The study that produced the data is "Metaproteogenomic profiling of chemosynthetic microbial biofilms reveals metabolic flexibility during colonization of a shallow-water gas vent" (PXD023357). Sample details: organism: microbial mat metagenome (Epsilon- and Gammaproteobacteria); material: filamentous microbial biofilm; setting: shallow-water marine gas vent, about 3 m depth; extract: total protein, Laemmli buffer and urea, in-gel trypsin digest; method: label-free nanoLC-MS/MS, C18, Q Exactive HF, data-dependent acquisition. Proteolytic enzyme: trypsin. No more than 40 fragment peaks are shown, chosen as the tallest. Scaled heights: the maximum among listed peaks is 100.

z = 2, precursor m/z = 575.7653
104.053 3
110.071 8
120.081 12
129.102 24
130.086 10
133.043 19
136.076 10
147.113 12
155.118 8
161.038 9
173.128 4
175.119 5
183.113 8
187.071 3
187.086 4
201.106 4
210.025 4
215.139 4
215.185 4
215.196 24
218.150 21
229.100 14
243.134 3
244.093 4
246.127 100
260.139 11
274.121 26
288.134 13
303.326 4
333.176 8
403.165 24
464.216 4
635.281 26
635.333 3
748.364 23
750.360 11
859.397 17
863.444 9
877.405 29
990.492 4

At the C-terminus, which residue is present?
That is lysine (K).

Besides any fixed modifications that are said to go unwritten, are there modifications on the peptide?
Yes, report carbamidomethylation on C1.

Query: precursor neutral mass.
1149.516 Da, found by subtracting 1.00728 from the m/z and multiplying the difference by 2.

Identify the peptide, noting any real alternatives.
C[Carbamidomethyl]LELGNMDAK (99%)

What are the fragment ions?
  104.053 Imm-M
  129.102 y1-H2O+
  130.086 y1-NH3+
  133.043 a1+
  147.113 y1+
  187.071 DA internal
  215.139 LE-CO internal
  218.150 y2+
  243.134 LE internal
  246.127 a2+
  274.121 b2+
  333.176 y3+
  403.165 b3+
  464.216 y4+
  635.281 y6+
  748.364 y7+
  859.397 y8-H2O+
  877.405 y8+
  990.492 y9+

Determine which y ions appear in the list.
y1, y2, y3, y4, y6, y7, y8 and y9.

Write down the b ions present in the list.
b2 and b3.

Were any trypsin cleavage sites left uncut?
The peptide contains none.

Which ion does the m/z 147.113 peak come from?
Ion: y1+. m/z: 147.113. Corresponds to the last residue (K), charge 1+.